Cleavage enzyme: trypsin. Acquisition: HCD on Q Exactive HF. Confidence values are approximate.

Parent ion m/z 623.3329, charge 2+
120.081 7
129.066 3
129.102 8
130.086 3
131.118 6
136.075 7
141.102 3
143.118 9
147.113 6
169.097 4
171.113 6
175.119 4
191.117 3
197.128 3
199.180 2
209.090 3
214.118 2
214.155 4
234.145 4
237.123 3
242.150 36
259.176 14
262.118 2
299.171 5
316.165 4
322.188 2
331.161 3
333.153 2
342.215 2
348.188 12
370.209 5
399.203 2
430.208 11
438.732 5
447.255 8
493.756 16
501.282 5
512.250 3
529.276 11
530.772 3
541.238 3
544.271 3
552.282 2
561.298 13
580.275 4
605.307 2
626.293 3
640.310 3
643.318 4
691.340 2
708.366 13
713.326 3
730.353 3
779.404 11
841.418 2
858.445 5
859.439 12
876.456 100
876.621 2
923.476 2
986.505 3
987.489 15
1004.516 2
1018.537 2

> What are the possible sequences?
AGIQPAFNVSNK
Posterior probability: 99%
Alternative assignments: none

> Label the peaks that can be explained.
* 120.08 = immonium F
* 129.07 = b(2)
* 129.10 = y(1)-H2O
* 130.09 = y(1)-NH3
* 141.10 = internal PA-CO
* 143.12 = internal GI-CO
* 147.11 = y(1)
* 169.10 = internal PA
* 171.11 = internal GI
* 214.12 = internal NV
* 214.16 = a(3)
* 242.15 = b(3)
* 262.12 = internal FN
* 299.17 = internal GIQ
* 316.17 = internal PAF
* 331.16 = y(3)-NH3
* 333.15 = internal AFN
* 342.22 = a(4)
* 348.19 = y(3)
* 370.21 = b(4)
* 430.21 = internal PAFN
* 438.73 = y(8)++
* 447.26 = y(4)
* 493.76 = y(9)-H2O++
* 529.28 = internal PAFNV
* 544.27 = y(5)-NH3
* 561.30 = y(5)
* 691.34 = y(6)-NH3
* 708.37 = y(6)
* 779.40 = y(7)
* 858.45 = y(8)-H2O
* 876.46 = y(8)
* 986.51 = y(9)-H2O
* 987.49 = y(9)-NH3
* 1004.52 = y(9)